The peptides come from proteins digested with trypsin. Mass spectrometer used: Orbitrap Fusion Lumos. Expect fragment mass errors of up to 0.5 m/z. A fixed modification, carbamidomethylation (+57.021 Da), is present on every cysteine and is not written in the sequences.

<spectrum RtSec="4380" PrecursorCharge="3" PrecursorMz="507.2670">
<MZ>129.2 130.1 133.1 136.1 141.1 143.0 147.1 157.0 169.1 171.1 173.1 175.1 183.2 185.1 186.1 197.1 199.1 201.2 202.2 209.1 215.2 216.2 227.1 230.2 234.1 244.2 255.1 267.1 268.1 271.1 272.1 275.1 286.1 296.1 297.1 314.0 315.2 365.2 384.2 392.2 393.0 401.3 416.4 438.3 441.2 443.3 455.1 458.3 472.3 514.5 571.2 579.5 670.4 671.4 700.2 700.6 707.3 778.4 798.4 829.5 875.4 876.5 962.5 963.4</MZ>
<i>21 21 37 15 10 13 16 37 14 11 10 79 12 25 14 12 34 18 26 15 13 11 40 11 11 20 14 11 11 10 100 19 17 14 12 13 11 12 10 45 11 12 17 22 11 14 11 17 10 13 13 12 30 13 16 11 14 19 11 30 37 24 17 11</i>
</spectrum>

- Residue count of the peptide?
  13 amino acid residues.

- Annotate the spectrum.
  175.1: y1
416.4: y3
579.5: y4
707.3: y5
778.4: y6
875.4: y7
438.3: y7 2+
962.5: y8
244.2: b2
157.0: y1-H2O
286.1: y2-NH3
227.1: b2-NH3
314.0: b3-NH3 or b6-H2O 2+
136.1: immonium Y
876.5: y7 isotope
963.4: y8 isotope

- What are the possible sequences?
  #1 DQSNLSPAQYLKR (confidence 99%)

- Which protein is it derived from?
  Uncharacterized protein YdiH (ydiH, P64477), residues 18 to 30.

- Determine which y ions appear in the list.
  y1, y3, y4, y5, y6, y7 and y8.

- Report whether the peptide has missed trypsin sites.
  missed=1; after K12.

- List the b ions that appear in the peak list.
  b2.